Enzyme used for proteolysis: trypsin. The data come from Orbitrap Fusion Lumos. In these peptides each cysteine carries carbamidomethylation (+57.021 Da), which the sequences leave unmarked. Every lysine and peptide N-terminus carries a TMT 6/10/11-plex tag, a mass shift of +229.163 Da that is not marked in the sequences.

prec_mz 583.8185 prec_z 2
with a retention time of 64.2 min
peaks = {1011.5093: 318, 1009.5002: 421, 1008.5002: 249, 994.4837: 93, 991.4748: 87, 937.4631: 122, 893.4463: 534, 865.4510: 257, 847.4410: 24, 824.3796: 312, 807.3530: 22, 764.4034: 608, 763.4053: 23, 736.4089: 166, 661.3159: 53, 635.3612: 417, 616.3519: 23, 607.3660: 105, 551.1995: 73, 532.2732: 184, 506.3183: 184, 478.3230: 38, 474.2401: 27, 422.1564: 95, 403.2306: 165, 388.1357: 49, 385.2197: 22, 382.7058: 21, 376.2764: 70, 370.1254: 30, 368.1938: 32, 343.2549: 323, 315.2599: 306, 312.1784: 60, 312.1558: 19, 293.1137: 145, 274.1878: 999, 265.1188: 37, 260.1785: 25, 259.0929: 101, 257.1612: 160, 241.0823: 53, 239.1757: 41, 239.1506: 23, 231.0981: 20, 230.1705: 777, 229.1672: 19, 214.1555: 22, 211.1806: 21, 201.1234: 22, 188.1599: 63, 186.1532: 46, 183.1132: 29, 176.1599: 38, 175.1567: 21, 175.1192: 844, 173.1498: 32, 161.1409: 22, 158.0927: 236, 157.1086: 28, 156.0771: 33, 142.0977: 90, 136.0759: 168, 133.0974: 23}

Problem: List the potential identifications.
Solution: IYEEEVR (99%)

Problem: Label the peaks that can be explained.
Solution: 136.08 is imm(Y), 157.11 is y1-18, 158.09 is y1-17, 175.12 is y1, 230.17 is tag ion, 231.10 is internal EE-28, 241.08 is internal EE-18, 257.16 is y2-17, 259.09 is internal EE, 265.12 is internal YE-28, 274.19 is y2, 293.11 is internal YE, 315.26 is a1, 343.25 is b1, 370.13 is internal EEE-18, 385.22 is y3-18, 388.14 is internal EEE, 403.23 is y3, 422.16 is internal YEE, 478.32 is a2, 506.32 is b2, 532.27 is y4, 551.20 is internal YEEE, 607.37 is a3, 635.36 is b3, 661.32 is y5, 736.41 is a4, 764.40 is b4, 807.35 is y6-17, 824.38 is y6, 865.45 is a5, 893.45 is b5